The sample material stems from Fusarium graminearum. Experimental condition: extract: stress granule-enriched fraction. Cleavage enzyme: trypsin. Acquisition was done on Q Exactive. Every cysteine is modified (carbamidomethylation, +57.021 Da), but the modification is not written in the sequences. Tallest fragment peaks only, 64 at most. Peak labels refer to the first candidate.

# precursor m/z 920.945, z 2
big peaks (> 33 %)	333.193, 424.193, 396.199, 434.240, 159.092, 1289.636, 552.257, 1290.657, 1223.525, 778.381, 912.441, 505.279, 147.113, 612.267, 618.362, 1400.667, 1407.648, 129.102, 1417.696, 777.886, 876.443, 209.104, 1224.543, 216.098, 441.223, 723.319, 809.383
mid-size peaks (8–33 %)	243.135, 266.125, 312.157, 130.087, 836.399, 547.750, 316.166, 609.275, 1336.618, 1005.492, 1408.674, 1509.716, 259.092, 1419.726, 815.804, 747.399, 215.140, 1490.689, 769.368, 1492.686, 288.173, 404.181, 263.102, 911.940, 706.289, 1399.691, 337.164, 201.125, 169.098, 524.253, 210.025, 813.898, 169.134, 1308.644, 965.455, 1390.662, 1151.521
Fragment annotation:
mz,ion
147.11,y1+ +K
333.19,y2+ +W
434.24,y3+ +T
505.28,y4+ +A
618.36,y5+ +L
747.40,y6+ +E
876.44,y7+ +E
1005.49,y8+ +E
1289.64,y11+ +GNL
1417.70,y12+ +Q
777.89,y13++ +H
216.10,b2+ +TN
424.19,b4+ +AH
552.26,b5+ +Q
609.28,b6+ +G
723.32,b7+ +N
836.40,b8+ +L
965.46,b9+ +E
547.75,b10++ +E
1223.53,b11+ +E
612.27,b11++
1336.62,b12+ +L
1407.65,b13+ +A
129.10,y1-H2O+
130.09,y1-NH3+
316.17,y2-NH3+
1399.69,y12-H2O+
1400.67,y12-NH3+
769.37,y13-NH3++
706.29,b7-NH3+
1490.69,b14-H2O+
396.20,a4+
911.94,p-H2O++
912.44,p-NH3++
209.10,int(AH)
215.14,int(LE-CO)
243.14,int(LE)
259.09,int(EE)
266.13,int(HQ)
337.16,int(AHQ)
159.09,immonium W
778.38,y13++ 13C
Candidate: TNAHQGNLEEELATWK
How sure: 99%
Modified residues: none; Protein match: GCS light chain (FUG_LOCUS506485, A0A2H3H1I5); Residues: 159-174; Species: Gibberella zeae; Observed mass: 1839.875 Da; Order taken from the database: T1-N2